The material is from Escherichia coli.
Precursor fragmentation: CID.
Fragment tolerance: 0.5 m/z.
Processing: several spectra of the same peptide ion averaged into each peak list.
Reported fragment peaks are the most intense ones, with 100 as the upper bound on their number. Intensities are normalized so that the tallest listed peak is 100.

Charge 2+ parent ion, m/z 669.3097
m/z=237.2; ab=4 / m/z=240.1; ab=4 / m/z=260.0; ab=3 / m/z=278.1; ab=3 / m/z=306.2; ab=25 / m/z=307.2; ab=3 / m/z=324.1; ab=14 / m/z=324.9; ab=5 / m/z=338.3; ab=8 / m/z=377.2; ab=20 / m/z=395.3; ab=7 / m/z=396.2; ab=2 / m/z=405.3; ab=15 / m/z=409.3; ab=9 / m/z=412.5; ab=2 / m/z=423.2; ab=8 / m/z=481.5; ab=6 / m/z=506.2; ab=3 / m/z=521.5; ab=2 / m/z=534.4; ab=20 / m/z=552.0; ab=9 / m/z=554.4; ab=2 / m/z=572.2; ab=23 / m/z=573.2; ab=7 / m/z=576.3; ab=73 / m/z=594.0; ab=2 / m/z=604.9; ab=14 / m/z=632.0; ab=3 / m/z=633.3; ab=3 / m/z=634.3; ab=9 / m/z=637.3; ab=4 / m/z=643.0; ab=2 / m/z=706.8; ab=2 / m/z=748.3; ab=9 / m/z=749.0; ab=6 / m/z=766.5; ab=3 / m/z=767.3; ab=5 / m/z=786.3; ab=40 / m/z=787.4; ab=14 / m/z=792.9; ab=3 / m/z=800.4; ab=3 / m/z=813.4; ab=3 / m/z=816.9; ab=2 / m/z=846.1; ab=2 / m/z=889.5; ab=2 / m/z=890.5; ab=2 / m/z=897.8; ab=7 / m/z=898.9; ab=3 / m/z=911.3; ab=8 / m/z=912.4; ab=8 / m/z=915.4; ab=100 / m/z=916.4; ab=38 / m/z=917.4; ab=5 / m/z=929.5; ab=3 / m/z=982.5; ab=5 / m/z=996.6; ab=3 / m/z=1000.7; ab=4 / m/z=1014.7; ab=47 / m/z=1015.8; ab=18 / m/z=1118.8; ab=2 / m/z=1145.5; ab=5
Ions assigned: y2 = 338.3, y3 = 409.3, y4 = 572.2, y6 = 786.3, y7 = 915.4, y8 = 1014.7, y9 2+ = 576.3, y10 2+ = 604.9, b3 = 324.1, b4 = 423.2, b5 = 552.0, b7 = 766.5, b8 = 929.5, y4-H2O = 554.4, y8-H2O = 996.6, b3-H2O = 306.2, b4-H2O = 405.3, b5-H2O = 534.4, b7-H2O = 748.3, b8-H2O = 911.3, b9-H2O = 982.5, b10-H2O = 1145.5, a4 = 395.3, y4 isotope = 573.2, y6 isotope = 787.4, y7 isotope = 916.4, y8 isotope = 1015.8
Shortlist:
- EGHVEDVYAYR - 98%
PTMs: none; Intensity explained: 79%; Species: Escherichia coli; Order not shown by the fragments: D6-V7, Y10-R11